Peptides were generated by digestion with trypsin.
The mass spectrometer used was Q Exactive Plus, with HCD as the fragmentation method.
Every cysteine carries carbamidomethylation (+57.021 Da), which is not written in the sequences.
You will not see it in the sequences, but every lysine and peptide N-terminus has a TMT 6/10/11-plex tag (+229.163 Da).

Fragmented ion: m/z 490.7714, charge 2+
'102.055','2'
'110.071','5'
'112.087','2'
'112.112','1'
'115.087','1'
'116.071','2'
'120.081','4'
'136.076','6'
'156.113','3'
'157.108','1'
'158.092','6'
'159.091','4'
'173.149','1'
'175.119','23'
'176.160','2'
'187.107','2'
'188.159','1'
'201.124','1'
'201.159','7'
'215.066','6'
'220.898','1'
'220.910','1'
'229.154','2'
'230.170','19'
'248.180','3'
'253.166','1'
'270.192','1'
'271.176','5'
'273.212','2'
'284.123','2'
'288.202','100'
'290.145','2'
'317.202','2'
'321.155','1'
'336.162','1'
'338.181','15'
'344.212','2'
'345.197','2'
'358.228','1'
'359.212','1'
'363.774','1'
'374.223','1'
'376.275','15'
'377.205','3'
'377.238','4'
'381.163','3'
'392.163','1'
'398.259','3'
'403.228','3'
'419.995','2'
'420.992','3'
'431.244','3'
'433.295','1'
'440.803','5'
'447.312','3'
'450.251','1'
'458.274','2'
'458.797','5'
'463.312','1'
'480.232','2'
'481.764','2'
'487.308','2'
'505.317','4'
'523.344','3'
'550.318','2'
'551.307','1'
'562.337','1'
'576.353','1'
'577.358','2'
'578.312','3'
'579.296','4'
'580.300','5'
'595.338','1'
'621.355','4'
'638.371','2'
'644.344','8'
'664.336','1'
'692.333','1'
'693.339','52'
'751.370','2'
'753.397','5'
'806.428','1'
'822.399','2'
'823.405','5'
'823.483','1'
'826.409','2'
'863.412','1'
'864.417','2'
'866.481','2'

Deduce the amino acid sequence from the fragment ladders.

Since the precursor at m/z 490.7714 has charge 2+, its neutral mass is 979.528 Da.

Start at 19.018 (water plus a proton) and follow the y series from the C-terminus:
y1 175.119: +156.101 = R
y2 288.202: +113.083 = L/I
y3 403.228: +115.026 = D
y(n) 664.336: +261.108 = a gap, perhaps F + N
Delta (MH+ - last y): 316.20 = S with the terminal +229.16

b fragments, read from the N-terminus, starting with one proton (1.007):
b1 317.202: +316.195 = S with the terminal +229.16
b2 374.223: +57.021 = G
b3 431.244: +57.021 = G
b4 578.312: +147.068 = F
b5 693.339: +115.027 = D
b6 806.428: +113.089 = L/I
From the end of the b ladder to the whole peptide (MH+, less water): 156.10 = R

Record: peptide SGGFDLR, matched; mass 979.529 Da, calculated. The ladders do not distinguish L from I.

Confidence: confident, 98%
Marked peaks:
Imm-R-NH3	112.087
Imm-F	120.081
y1-H2O	157.108
y1-NH3	158.092
y1	175.119
cleaved tag	230.170
y2-H2O	270.192
y2-NH3	271.176
y2	288.202
b1	317.202
b2	374.223
y3	403.228
b3	431.244
prec-H2O++	481.764
a4	550.318
b4	578.312
y6	664.336
b5	693.339
b6	806.428